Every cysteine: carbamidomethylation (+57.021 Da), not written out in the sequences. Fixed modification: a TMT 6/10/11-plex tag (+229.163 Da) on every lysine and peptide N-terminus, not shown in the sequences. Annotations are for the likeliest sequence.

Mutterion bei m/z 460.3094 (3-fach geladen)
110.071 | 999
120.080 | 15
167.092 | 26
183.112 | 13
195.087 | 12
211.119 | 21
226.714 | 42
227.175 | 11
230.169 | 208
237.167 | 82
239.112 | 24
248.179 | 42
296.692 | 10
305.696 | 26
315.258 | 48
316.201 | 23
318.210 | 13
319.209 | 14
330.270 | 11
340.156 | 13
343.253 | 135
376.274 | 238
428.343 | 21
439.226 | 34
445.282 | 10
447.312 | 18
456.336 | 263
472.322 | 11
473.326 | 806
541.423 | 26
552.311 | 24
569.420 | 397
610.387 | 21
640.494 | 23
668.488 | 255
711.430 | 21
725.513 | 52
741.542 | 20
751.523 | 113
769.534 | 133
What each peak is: immonium H 110.071; internal TH-28 211.119; internal IL 227.175; whole tag 230.169; y2^2 237.167; internal TH 239.112; y3^2 305.696; a1 315.258; b1 343.253; y1 376.274; a2 428.343; b2 456.336; y2 473.326; a3 541.423; b3 569.420; y3 610.387; a4 640.494; b4 668.488; y4 711.430; a5 741.542; b5-18 751.523; b5 769.534
First choice: IILVTHPK [99%]
Mods: only the fixed ones | Molecular formula: C60[13C]8H117N13[15N]2O14 | Monoisotopic mass: 1377.9114 Da | Matched intensity: 91% | Backbone bonds with an ion: 7 of 7 | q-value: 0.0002 | Organism: Arabidopsis thaliana | Precursor neutral mass: 1377.906 Da | Residues whose order the peaks leave open: none

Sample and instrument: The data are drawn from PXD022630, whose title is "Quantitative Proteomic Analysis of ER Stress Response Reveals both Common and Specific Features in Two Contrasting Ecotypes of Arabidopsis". The biological material was derived from Arabidopsis thaliana. Sample conditions: material: whole seedlings. Cleaved with trypsin. Acquisition details: instrument Q Exactive, fragmentation HCD.